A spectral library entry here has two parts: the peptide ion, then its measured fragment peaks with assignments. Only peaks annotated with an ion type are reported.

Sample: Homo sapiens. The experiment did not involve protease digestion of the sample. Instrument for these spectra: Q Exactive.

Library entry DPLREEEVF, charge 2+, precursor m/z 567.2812
1) 166.086 / 26 y1
2) 185.092 / 2 a2
3) 213.087 / 2 b2
4) 259.093 / 1 internal EE
5) 265.155 / 4 y2
6) 367.244 / 1 internal PLR
7) 482.273 / 2 b4
8) 544.234 / 2 internal REEE
9) 611.315 / 1 b5
10) 625.331 / 4 internal PLREE
11) 712.362 / 1 a6
12) 740.356 / 16 b6
13) 754.372 / 42 internal PLREEE
14) 808.380 / 3 y6
15) 841.404 / 8 a7
16) 851.390 / 3 b7-H2O
17) 852.375 / 2 b7-NH3
18) 869.400 / 100 b7
19) 921.465 / 3 y7
20) 940.474 / 9 a8
21) 950.454 / 1 b8-H2O
22) 968.468 / 26 b8
ID confidence: 99%

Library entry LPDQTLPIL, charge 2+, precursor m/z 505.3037
1) 132.102 / 29 y1
2) 183.149 / 18 a2
3) 211.144 / 12 b2
4) 213.088 / 3 internal PD
5) 230.114 / 4 internal QT
6) 245.185 / 3 y2
7) 341.146 / 23 internal PDQ
8) 342.238 / 9 y3
9) 442.194 / 8 internal PDQT
10) 454.229 / 6 b4
11) 527.282 / 10 a5
12) 537.267 / 31 b5-H2O
13) 555.277 / 51 b5
14) 640.366 / 25 a6
15) 650.349 / 32 b6-H2O
16) 652.334 / 4 internal PDQTLP
17) 668.361 / 100 b6
18) 765.415 / 9 b7
ID confidence: 98%